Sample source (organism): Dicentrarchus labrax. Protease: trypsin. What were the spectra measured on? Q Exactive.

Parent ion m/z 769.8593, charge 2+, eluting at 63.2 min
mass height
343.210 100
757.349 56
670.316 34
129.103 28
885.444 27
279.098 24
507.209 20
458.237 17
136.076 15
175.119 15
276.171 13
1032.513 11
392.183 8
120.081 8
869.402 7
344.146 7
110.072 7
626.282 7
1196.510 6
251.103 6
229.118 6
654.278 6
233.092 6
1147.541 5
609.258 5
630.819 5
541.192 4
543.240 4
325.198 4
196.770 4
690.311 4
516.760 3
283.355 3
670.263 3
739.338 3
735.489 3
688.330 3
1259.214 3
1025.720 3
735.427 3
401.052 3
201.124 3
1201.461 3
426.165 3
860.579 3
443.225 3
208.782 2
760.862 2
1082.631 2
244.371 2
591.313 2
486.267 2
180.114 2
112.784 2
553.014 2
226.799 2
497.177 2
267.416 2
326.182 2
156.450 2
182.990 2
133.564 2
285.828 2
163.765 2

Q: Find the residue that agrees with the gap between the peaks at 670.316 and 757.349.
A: gap=87.033; residue=serine (S); residue mass=87.032

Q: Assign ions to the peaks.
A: 120.08 Imm-F, 136.08 Imm-Y, 175.12 y1, 201.12 internal-DL-CO, 229.12 internal-DL, 251.10 a2, 276.17 internal-FK, 279.10 b2, 325.20 y3-H2O, 326.18 y3-NH3, 343.21 y3, 344.15 internal-DLD, 392.18 b3, 443.23 y8++, 458.24 y4, 507.21 b4, 516.76 y9++, 626.28 a5, 630.82 y11++, 654.28 b5, 670.32 y6, 688.33 y12++, 739.34 y7-H2O, 757.35 y7, 760.86 parent-H2O++, 869.40 b7, 885.44 y8, 1032.51 y9, 1147.54 y10, 1196.51 b10

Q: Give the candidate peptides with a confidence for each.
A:
- YDLDFKSPDDPAR (confidence 99%)

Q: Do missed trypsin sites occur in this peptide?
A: Yes, 1: after K6.